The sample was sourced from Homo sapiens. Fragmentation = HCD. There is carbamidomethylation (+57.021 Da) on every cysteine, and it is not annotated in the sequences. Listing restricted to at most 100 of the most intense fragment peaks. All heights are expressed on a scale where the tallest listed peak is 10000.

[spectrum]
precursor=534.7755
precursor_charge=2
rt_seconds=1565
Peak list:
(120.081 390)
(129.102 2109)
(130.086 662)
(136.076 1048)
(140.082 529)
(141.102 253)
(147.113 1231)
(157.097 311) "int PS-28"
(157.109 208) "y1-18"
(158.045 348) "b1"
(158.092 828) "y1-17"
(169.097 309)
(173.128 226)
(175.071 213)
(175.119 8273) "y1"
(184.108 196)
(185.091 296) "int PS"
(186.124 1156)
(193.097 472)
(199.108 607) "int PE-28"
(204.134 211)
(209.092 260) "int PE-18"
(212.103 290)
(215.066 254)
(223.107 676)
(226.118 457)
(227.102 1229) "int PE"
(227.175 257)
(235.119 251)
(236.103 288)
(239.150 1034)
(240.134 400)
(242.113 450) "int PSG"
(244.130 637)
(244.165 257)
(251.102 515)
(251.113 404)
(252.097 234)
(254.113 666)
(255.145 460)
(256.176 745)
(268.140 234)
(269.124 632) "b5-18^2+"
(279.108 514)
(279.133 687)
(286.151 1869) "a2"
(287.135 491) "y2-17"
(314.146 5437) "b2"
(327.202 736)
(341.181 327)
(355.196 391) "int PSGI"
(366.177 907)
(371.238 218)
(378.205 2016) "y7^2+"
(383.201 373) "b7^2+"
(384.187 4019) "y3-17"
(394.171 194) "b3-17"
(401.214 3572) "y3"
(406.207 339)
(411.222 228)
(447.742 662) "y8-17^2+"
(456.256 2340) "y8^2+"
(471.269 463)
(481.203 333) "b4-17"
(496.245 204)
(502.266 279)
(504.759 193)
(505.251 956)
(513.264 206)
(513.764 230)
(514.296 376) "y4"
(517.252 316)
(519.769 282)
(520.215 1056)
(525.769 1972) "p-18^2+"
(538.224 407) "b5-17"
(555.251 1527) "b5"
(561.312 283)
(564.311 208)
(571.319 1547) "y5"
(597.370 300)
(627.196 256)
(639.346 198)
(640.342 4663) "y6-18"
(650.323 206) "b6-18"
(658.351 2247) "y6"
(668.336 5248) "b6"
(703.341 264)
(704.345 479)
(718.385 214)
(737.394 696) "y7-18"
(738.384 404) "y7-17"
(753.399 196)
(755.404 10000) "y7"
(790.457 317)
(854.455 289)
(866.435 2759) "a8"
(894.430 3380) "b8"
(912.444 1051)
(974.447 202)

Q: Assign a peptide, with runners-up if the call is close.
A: [Acetyl]-DRPSGIPER
Assignment confidence: 99%
Competing matches: none

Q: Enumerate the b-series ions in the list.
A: b1, b2, b5, b6, b7 and b8.

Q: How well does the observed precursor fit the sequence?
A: The calculated m/z equals 534.7753; accordingly, the error equals +0.4 ppm.

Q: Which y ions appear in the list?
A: y1, y3, y4, y5, y6, y7 and y8.